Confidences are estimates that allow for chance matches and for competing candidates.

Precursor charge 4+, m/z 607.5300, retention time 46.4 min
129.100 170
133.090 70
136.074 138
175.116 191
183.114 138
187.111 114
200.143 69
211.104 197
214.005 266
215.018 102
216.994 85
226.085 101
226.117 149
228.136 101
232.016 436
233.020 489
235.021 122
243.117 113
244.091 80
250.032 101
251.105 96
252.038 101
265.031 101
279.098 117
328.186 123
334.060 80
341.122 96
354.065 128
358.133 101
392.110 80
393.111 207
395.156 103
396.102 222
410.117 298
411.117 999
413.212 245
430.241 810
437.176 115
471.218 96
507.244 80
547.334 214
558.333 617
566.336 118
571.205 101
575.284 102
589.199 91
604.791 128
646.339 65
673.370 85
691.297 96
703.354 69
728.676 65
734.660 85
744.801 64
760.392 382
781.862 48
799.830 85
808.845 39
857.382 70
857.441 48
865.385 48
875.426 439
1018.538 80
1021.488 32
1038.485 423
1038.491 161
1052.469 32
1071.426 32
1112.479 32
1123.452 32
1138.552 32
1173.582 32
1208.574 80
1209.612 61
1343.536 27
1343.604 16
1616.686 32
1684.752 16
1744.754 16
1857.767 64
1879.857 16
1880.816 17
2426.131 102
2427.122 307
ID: LNQDVLQC(gsh)AVYDSDKPSAR, 0.90
Elemental formula: C99H159N29O38S2 | Theoretical neutral mass: 2426.0842 Da | Intensity explained: 37% | Backbone bonds with an ion: 13 of 18 | Observed mass: 2426.091 Da | Order not fixed by the main ion series: L1-N2, V5-L6, A9-V10, P16-A18
Labelled peaks: 136.074 = immonium Y, 175.116 = y1, 200.143 = a2, 211.104 = b2-NH3, 228.136 = b2, 328.186 = y6-H2O++, 358.133 = int NQD, 413.212 = y4-NH3, 430.241 = y4, 471.218 = b4, 558.333 = y5, 604.791 = y11++, 673.370 = y6, 691.297 = y16+++, 760.392 = y7, 799.830 = y12-H2O++, 808.845 = y12++, 875.426 = y8, 1038.485 = y9, 1208.574 = y11, 1616.686 = y12, 1744.754 = y13

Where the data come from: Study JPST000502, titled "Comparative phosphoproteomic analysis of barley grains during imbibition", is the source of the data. Conditions of this sample: organism: Hordeum vulgare; strain: Golden Promise; material: embryo; extract: phosphopeptide enrichment (HAMMOC, titania). Proteolysis: trypsin. Source instrument: TripleTOF 5600.